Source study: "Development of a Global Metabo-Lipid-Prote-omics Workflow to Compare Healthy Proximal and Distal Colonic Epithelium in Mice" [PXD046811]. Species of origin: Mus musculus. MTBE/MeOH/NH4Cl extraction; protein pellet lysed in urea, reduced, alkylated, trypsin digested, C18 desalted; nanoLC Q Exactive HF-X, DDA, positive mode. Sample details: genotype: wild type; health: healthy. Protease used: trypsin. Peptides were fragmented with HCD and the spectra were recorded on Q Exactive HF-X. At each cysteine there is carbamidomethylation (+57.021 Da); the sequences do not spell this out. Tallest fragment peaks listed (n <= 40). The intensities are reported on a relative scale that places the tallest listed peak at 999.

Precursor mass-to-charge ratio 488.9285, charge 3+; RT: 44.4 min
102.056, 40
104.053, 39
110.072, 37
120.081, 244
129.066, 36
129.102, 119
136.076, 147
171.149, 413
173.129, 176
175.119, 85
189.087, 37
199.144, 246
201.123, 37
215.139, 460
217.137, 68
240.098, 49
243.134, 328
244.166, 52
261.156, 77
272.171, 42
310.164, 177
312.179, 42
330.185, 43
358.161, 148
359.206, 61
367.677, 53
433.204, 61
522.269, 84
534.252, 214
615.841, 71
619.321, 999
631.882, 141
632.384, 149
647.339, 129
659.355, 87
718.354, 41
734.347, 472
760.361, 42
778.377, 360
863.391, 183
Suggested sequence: FSALEEKDKELR (highly likely)
Modifications: none
Chemical formula: C64H105N17O22
Theoretical neutral mass: 1463.7620 Da
Precursor error: +1.1 ppm
Protein: Myomegalin (Pde4dip, Q80YT7)
Species: Mus musculus
Precursor neutral mass: 1463.764 Da
Matched peaks: Imm-E = 102.06, Imm-F = 120.08, y1 = 175.12, y10++ = 615.84, y11++ = 659.36
Apparently also in the isolation window: VVMITGDNK (2+), giving b2 = 199.14, y2 = 261.16, b3 = 330.19, y4 = 433.20, y5 = 534.25, y6 = 647.34, y7 = 778.38